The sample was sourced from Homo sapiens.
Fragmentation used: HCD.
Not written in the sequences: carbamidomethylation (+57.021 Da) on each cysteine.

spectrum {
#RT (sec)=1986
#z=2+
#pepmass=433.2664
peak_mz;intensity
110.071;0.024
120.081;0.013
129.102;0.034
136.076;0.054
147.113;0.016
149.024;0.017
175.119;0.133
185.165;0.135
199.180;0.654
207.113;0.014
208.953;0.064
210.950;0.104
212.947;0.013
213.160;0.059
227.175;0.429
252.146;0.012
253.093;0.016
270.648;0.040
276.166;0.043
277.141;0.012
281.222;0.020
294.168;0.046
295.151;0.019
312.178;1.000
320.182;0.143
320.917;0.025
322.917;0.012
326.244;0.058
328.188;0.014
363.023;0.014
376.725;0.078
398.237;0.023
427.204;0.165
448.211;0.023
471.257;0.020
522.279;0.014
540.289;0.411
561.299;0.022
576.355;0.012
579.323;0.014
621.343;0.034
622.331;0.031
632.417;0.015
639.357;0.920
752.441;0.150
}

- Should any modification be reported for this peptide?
  No, nothing to report.

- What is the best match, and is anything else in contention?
  LLVIDHR
ID confidence: very high

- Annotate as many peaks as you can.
  y2 at 312.178, y5 at 639.357, a2 at 199.180, b2 at 227.175, y4 at 540.289, y3 at 427.204, y6 at 752.441, y5++ at 320.182, internal-LV-CO at 185.165, y1 at 175.119, y6++ at 376.725, internal-LV at 213.160, b3 at 326.244, y2-H2O at 294.168, y4++ at 270.648, y5-H2O at 621.343, y5-NH3 at 622.331, H immonium at 110.071, y2-NH3 at 295.151, internal-DH at 253.093, internal-VID at 328.188, y4-H2O at 522.279

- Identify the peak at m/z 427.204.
  m/z: 427.204 | Ion: y3 | Description: the last 3 residues (DHR), charge 1+